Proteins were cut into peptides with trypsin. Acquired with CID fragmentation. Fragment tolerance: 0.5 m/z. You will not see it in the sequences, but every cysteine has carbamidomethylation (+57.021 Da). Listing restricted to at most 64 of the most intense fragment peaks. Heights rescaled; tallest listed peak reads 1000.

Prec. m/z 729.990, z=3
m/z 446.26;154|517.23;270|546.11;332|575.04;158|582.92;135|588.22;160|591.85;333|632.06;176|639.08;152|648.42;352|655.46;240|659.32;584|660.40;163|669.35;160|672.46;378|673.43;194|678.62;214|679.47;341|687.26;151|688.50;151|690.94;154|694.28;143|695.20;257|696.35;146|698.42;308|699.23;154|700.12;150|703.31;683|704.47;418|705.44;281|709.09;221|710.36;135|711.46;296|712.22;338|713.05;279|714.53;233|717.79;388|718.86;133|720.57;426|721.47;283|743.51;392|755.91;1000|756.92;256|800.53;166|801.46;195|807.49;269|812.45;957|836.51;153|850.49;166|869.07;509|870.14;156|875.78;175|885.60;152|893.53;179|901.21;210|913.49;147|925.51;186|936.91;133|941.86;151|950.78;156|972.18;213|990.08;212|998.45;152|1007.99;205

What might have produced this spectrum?
[+42.0106]-MDGGGDGAQGLEEQAAAAAEAAR (prob. 99%)

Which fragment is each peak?
y4 446.26 | y5 517.23 | b6 575.04 | y6 588.22 | b7 632.06 | y7 659.32 | y7 isotope 660.40 | y14 2+ 679.47 | b14 2+ 694.28 | b8 703.31 | y15 2+ 743.51 | y9 801.46 | y17 2+ 807.49 | b18 2+ 836.51 | y19 2+ 893.53 | b21 2+ 972.18

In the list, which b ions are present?
b6, b7, b8, b14, b18 and b21.

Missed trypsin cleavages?
The peptide contains none.

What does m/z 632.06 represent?
Assignment for m/z 632.06: b7, i.e. the first 7 residues (MDGGGDG), charge 1+.

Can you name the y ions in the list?
y4, y5, y6, y7, y9, y14, y15, y17 and y19.